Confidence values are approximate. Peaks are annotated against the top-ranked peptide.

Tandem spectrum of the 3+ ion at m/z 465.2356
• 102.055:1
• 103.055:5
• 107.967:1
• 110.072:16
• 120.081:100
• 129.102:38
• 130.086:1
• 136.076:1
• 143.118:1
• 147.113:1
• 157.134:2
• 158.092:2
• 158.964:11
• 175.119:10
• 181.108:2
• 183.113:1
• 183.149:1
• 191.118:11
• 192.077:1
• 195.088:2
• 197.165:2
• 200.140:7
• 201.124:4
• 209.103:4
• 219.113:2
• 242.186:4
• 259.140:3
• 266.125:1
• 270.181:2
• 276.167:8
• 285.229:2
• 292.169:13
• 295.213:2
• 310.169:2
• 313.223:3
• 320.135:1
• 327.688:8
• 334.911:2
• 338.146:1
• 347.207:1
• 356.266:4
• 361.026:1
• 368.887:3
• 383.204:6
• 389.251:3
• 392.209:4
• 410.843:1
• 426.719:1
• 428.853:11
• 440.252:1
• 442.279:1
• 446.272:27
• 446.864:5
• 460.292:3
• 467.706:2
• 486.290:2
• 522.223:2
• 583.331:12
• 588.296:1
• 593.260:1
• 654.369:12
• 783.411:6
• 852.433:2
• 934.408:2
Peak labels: 175.119 [y1]; 276.167 [y2]; 389.251 [y3]; 446.272 [y4]; 583.331 [y5]; 292.169 [y5++]; 654.369 [y6]; 327.688 [y6++]; 783.411 [y7]; 392.209 [y7++]; 934.408 [y8]; 467.706 [y8++]; 588.296 [y10++]; 219.113 [b2]; 347.207 [b3]; 460.292 [b4]; 158.092 [y1-NH3]; 259.140 [y2-NH3]; 383.204 [y7-H2O++]; 442.279 [b4-H2O]; 191.118 [a2]; 181.108 [AH-CO internal]; 195.088 [HG internal]; 200.140 [AK internal]; 209.103 [AH internal]; 242.186 [KL internal]; 266.125 [AHG internal]; 313.223 [AKL internal]; 320.135 [EAH-H2O internal]; 338.146 [EAH internal]; 522.223 [KLC(+47.98)E internal]; 102.055 [Imm-E]; 110.072 [Imm-H]; 120.081 [Imm-F]
Top candidate: FAKLC(+47.98)EAHGITR
Certainty: high, 90%
Formula: C59H96N18O19S
Theoretical neutral mass: 1392.6820 Da
Error: +2.1 ppm
Share of listed intensity explained: 71%
Cleavages seen: 10 of 11

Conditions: Sample: Rattus norvegicus. Sample details: method: nanoLC-MS/MS, data-dependent acquisition, label-free. Proteins were digested with trypsin.